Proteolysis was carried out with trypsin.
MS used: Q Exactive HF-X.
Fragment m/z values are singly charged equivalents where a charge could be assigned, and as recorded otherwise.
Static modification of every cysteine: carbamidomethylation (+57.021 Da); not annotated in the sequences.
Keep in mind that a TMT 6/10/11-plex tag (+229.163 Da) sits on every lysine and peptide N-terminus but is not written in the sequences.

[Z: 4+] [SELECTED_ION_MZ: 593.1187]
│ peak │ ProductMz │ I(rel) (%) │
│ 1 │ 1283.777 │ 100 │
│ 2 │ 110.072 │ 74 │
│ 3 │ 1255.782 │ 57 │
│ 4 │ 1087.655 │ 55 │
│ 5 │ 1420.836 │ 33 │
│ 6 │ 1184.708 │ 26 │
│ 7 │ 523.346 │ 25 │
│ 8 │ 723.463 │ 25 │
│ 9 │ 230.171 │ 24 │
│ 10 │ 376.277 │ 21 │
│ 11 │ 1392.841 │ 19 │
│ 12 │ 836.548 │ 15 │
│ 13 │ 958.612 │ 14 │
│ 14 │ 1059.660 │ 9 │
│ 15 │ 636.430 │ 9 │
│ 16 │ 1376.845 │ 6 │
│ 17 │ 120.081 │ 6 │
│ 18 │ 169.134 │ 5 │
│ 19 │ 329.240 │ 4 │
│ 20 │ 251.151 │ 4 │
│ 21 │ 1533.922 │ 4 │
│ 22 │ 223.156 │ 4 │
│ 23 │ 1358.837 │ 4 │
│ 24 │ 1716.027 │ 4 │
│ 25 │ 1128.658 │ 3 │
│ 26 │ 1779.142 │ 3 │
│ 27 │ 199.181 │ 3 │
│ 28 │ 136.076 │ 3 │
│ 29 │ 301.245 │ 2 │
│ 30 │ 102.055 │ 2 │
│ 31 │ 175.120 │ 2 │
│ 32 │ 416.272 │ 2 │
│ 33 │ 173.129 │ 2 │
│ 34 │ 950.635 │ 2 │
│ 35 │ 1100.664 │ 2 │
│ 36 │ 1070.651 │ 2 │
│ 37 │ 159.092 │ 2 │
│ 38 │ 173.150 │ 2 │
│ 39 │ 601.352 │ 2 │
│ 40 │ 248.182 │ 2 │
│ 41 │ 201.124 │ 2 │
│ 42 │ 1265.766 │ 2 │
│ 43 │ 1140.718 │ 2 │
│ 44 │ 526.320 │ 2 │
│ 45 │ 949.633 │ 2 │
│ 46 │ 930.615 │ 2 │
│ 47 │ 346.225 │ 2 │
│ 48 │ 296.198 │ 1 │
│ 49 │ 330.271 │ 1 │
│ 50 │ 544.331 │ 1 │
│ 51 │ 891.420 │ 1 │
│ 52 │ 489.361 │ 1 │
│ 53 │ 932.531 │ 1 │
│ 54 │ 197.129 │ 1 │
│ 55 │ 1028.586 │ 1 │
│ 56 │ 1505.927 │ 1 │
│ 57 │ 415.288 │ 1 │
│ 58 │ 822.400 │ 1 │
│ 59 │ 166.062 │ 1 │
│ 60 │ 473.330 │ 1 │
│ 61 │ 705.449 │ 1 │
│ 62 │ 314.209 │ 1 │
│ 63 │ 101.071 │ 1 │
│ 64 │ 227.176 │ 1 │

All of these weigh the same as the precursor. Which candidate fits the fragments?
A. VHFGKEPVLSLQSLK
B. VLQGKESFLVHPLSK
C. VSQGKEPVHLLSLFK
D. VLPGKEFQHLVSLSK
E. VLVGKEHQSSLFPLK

C

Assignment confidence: 0.99
Assigned peaks: y1 (376.28) | y2 (523.35) | y3 (636.43) | y4 (723.46) | y5 (836.55) | y6 (949.63) | b1 (329.24) | b2 (416.27) | b3 (544.33) | b4 (601.35) | b5 (958.61) | b6 (1087.66) | b7 (1184.71) | b8 (1283.78) | b9 (1420.84) | b10 (1533.92) | y4-H2O (705.45) | b3-H2O (526.32) | b8-H2O (1265.77) | b12-H2O (1716.03) | a1 (301.25) | a5 (930.62) | a6 (1059.66) | a8 (1255.78) | a9 (1392.84) | a10 (1505.93) | internal PV-CO (169.13) | internal LS-CO (173.13) | internal PV (197.13) | internal LL-CO (199.18) | internal LS (201.12) | internal HL-CO (223.16) | internal LL (227.18) | internal HL (251.15) | internal LLS-H2O (296.20) | internal LLS (314.21) | internal GK (415.29) | Q immonium (101.07) | E immonium (102.06) | H immonium (110.07) | F immonium (120.08) | cleaved tag (230.17)